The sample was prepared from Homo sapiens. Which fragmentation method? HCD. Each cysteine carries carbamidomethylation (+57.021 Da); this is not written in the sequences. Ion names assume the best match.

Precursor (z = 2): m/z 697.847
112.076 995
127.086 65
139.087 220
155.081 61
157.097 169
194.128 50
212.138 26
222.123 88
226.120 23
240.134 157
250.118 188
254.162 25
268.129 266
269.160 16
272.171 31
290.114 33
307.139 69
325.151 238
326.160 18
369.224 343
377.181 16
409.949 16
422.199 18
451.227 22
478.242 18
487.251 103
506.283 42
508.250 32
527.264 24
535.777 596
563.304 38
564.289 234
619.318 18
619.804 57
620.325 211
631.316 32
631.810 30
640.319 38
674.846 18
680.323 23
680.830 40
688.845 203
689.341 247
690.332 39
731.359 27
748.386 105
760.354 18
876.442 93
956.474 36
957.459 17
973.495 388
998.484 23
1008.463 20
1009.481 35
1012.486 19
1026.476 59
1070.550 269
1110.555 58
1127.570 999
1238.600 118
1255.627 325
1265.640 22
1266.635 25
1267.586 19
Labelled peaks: y(2) +RP 272.171, y(3) +P 369.224, y(4) +H 506.283, y(5) +G 563.304, y(6) +G 620.325, y(7) +Q 748.386, y(8) +Q 876.442, y(9) +P 973.495, y(9)++ 487.251, y(10) +P 1070.550, y(10)++ 535.777, y(11) +G 1127.570, y(11)++ 564.289, y(12) +Q 1255.627, b(2) +[+42.0106]-PQ 268.129, b(3) +G 325.151, b(4) +P 422.199, b(10) 1026.476, b(12)++ +PR 640.319, y(2)-H2O 254.162, y(7)-NH3 731.359, y(9)-NH3 956.474, y(10)-NH3++ 527.264, y(12)-NH3 1238.600, y(12)-NH3++ 619.804, b(2)-H2O 250.118, b(3)-H2O 307.139, b(10)-H2O 1008.463, b(12)-H2O++ 631.316, b(12)-NH3++ 631.810, a(1) 112.076, a(2) 240.134, a(10) 998.484, prec-H2O++ 688.845, prec-NH3++ 689.341, internal GP-CO 127.086, internal GP 155.081, internal PQ 226.120, internal PPQQ 451.227, internal PPQQG 508.250
Sequences that fit:
1) [+42.0106]-PQGPPQQGGHPRP, very strong
Mods: acetylation on the N-terminus
Bonds covered: 12 of 12
Source protein: Salivary acidic proline-rich phosphoprotein 1/2 (PRH1, P02810)
Protein positions: 108-120